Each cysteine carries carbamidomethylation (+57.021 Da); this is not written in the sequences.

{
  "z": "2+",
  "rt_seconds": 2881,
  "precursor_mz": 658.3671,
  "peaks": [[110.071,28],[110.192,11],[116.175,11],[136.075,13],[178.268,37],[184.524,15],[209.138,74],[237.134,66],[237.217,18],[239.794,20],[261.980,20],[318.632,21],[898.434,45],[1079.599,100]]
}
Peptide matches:
- HVLIVYDDLTK [60%]
Measured neutral mass: 1314.720 Da
Matched peaks: 1079.599 = y9+ | 237.134 = b2+ +HV | 209.138 = a2+ | 110.071 = immonium H | 136.075 = immonium Y

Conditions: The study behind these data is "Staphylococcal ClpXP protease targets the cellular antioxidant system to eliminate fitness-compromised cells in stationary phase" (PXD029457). Organism: Staphylococcus aureus. The enzyme used for digestion was trypsin. Spectrometer: Orbitrap Fusion Lumos.